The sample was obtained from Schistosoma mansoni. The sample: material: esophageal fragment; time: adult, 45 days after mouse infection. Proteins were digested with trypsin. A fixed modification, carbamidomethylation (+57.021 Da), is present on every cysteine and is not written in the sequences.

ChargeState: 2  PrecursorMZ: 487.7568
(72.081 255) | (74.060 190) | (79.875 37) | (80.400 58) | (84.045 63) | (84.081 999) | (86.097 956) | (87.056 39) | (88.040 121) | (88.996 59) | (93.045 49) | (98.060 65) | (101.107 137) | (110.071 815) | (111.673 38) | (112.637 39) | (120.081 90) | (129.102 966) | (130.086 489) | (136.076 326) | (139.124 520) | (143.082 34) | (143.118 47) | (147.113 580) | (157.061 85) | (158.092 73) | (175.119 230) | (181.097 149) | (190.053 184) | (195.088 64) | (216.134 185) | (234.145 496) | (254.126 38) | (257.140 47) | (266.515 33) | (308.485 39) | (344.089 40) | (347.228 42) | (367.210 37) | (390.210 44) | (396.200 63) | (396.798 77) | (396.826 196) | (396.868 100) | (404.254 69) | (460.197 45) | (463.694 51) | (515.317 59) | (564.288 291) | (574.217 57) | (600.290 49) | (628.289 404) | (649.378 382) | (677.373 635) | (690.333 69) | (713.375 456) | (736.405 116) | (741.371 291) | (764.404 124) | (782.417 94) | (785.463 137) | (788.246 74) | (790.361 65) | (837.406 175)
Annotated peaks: 147.113 -> y1, 234.145 -> y2, 347.228 -> y3, 515.317 -> y5, 785.463 -> y7, 190.053 -> b1, 460.197 -> b3, 628.289 -> b5, 741.371 -> b6, 129.102 -> y1-H2O, 130.086 -> y1-NH3, 216.134 -> y2-H2O, 396.200 -> b3-CH4SO, 564.288 -> b5-CH4SO, 677.373 -> b6-CH4SO, 764.404 -> b7-CH4SO, 600.290 -> a5, 713.375 -> a6, 84.081 -> K-NH3 immonium, 86.097 -> L/I immonium, 87.056 -> N immonium, 101.107 -> K immonium
Shortlist:
1) [Acetyl]-M[Oxidation]NRPAISK (0.99)
Calculated monoisotopic mass: 973.5015 Da; Precursor error: -2.5 ppm; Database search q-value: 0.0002; From protein: C2 NT-type domain-containing protein (G4VLA4); Position in protein: 1-8; Species: Schistosoma mansoni